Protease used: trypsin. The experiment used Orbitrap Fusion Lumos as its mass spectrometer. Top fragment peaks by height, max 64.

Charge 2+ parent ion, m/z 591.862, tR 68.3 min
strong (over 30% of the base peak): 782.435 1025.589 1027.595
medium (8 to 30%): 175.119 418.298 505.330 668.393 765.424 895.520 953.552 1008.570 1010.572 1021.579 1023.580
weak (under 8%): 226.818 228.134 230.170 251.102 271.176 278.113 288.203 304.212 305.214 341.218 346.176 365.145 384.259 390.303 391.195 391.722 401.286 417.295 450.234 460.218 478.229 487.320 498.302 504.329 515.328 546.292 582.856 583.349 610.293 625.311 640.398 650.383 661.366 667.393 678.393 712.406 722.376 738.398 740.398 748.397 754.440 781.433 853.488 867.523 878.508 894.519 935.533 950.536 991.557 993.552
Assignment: [TMTpro]-ISYNLLR
Confidence in the match: secure, 99%
Elemental formula: C48[13C]7H92N12[15N]2O14
Monoisotopic mass: 1181.7093 Da
Matched intensity: 35%
Observed mass: 1181.709 Da
Residues whose order the peaks leave open: none
Fragment matches: 175.119 = y1 | 288.203 = y2 | 401.286 = y3 | 515.328 = y4 | 678.393 = y5 | 765.424 = y6 | 418.298 = b1 | 505.330 = b2 | 668.393 = b3 | 782.435 = b4 | 895.520 = b5 | 271.176 = y2-NH3 | 384.259 = y3-NH3 | 498.302 = y4-NH3 | 661.366 = y5-NH3 | 748.397 = y6-NH3 | 487.320 = b2-H2O | 650.383 = b3-H2O | 390.303 = a1 | 640.398 = a3 | 754.440 = a4 | 867.523 = a5 | 582.856 = prec-H2O^2 | 583.349 = prec-NH3^2 | 341.218 = internal NLL | 365.145 = internal SYN | 391.195 = internal YNL | 478.229 = internal SYNL | 305.214 = cleaved tag